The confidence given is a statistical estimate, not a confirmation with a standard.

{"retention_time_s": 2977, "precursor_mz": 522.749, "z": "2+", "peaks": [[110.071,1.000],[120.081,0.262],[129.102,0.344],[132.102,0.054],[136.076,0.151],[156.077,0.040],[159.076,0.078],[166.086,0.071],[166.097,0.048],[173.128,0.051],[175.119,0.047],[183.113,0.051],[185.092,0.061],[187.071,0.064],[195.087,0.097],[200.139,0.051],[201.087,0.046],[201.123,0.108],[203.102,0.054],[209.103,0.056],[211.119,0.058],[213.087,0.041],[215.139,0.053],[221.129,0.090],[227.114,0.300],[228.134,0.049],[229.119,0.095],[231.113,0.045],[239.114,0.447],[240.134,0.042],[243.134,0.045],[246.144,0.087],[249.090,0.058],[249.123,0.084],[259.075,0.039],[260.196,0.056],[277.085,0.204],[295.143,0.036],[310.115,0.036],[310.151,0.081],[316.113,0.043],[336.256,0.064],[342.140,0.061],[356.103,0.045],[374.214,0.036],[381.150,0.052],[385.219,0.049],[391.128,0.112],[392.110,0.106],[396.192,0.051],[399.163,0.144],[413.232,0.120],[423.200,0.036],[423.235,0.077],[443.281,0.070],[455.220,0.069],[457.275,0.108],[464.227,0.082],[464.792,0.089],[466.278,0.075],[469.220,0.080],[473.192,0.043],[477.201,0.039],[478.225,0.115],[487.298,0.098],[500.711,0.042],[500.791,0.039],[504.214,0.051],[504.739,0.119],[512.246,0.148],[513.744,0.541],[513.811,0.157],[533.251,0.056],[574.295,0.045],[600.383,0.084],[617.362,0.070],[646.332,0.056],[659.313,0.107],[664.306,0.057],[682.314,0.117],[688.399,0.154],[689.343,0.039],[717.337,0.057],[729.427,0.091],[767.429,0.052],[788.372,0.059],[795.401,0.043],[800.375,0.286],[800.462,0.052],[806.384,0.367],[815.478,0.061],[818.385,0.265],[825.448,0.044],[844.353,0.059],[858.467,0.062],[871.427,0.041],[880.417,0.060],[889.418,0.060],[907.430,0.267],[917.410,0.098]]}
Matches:
* HTFFIGDHA | 0.99
Theoretical neutral mass: 1043.4825 Da
Intensity explained: 49%
Bonds covered: 8 of 8
Protein: UDP-N-acetylglucosamine--peptide N-acetylglucosaminyltransferase 110 kDa subunit (OGT, O15294)
Protein positions: 701-709
Species: Homo sapiens
Observed mass: 1043.483 Da
Residues the ladder does not order: none
What each peak is: [(110.071, "Imm-H"), (120.081, "Imm-F"), (209.103, "y2-18"), (211.119, "a2"), (221.129, "int(TF-28)"), (227.114, "y2"), (231.113, "int(TF-18)"), (239.114, "b2"), (249.123, "int(TF)"), (295.143, "int(FF)"), (310.115, "int(GDH)"), (342.140, "y3"), (381.150, "y4-18"), (396.192, "int(TFF)"), (399.163, "y4"), (423.200, "int(IGDH)"), (469.220, "b8-18(2+)"), (478.225, "b8(2+)"), (512.246, "y5"), (513.744, "parent-18(2+)"), (533.251, "b4"), (646.332, "b5"), (659.313, "y6"), (788.372, "y7-18"), (800.375, "b7-18"), (806.384, "y7"), (818.385, "b7"), (889.418, "y8-18"), (907.430, "y8")]

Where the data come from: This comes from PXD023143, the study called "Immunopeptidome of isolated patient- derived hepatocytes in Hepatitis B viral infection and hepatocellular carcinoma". The origin of the sample is Homo sapiens. Sample conditions: extract: HLA-I bound peptides (immunoprecipitation). The peptides were analyzed without enzymatic digestion. MS/MS on Orbitrap Fusion Lumos, fragmentation by HCD.